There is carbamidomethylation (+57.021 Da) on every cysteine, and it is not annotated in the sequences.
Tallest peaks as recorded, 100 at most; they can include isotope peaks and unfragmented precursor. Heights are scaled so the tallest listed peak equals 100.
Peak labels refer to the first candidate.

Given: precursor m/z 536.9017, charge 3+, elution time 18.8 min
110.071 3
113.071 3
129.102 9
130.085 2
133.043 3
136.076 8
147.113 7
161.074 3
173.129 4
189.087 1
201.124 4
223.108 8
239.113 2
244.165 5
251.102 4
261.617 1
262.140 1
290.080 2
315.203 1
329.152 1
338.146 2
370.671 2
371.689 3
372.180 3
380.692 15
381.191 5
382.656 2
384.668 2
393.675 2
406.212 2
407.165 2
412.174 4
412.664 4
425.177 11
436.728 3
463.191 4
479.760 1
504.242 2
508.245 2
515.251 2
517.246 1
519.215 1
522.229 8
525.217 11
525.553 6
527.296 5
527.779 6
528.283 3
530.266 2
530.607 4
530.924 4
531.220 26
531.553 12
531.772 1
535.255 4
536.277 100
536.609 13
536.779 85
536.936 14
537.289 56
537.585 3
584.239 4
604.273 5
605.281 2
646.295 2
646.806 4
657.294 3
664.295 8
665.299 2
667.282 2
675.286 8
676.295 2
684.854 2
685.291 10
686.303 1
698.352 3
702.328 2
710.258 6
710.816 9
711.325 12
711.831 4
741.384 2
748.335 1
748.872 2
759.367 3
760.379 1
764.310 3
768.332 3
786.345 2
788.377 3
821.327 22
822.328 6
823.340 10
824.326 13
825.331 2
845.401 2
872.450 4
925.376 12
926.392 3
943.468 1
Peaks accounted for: 147.11 y1 +K; 244.17 y2 +P; 315.20 y3 +A; 604.27 y5 +CE; 764.31 y6 +C; 382.66 y6^2; 821.33 y7 +G; 646.30 y11^2; 710.82 y12^2 +E; 675.29 b6; 338.15 b6^2; 788.38 b7 +L; 845.40 b8 +G; 129.10 y1-18; 130.09 y1-17; 161.07 a2; 760.38 a7; 531.22 parent-17^3; 133.04 imm C(cam); 531.55 parent-17^3 isotope; 605.28 y5 isotope; 676.30 b6 isotope; 822.33 y7 isotope
Candidates:
* GMERNSLGCCEAPK (prob. 0.99)
Mods: only the fixed ones; Formula: C62H105N21O23S3; Calculated monoisotopic mass: 1607.6854 Da; Error: -1.3 ppm; Matched intensity: 20%; Bonds covered: 9 of 13; Measured neutral mass: 1607.683 Da; Order taken from the database: G1-M2, R4-S6, C10-E11

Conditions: Conditions of this sample: run type: standard. Fragmentation method: HCD. Source: synthetic peptides.